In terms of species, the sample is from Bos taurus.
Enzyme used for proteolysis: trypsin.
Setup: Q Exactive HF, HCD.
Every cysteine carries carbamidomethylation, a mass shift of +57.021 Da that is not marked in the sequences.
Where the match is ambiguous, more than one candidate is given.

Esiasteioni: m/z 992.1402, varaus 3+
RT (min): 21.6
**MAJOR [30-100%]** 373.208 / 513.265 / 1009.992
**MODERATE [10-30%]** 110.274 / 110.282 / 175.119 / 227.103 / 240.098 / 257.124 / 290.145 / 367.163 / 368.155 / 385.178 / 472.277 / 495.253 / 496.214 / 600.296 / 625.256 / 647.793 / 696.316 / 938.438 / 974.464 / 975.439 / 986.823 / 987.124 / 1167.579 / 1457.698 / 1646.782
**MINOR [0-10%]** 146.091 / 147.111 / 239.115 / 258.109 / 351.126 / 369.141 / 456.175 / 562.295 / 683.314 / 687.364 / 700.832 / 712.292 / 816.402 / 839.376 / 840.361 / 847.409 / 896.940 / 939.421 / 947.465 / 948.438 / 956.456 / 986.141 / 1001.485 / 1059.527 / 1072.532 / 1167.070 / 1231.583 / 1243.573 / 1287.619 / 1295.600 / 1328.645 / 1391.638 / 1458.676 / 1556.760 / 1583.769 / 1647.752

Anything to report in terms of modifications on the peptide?
No, nothing to report.

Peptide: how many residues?
Residues: 25.

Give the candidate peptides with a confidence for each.
QQQQESQVPEVHVEQQQQESQVPEK (confidence 0.99)

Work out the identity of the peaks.
y1: 147.111
internal PE: 227.103
b2-H2O: 239.115
b2-NH3: 240.098
b2: 257.124
internal QE: 258.109
b3-NH3: 368.155
y3: 373.208
b3: 385.178
y4: 472.277
b4-NH3: 496.214
internal PEVHV: 562.295
b5-NH3: 625.256
y6: 687.364
b12-H2O++: 700.832
b6-NH3: 712.292
y7: 816.402
b7-H2O: 839.376
b7-NH3: 840.361
y14++: 847.409
y15++: 896.940
b8-H2O: 938.438
b8-NH3: 939.421
b8: 956.456
p-H2O+++: 986.141
y17-NH3++: 1001.485
y17++: 1009.992
y18++: 1059.527
y9: 1072.532
y20++: 1167.070
y20++ M+1: 1167.579
y21++: 1231.583
b21-NH3++: 1243.573
y22++: 1295.600
y11: 1328.645
y12: 1457.698
y13: 1556.760
b14: 1646.782

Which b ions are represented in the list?
b2, b3, b8 and b14.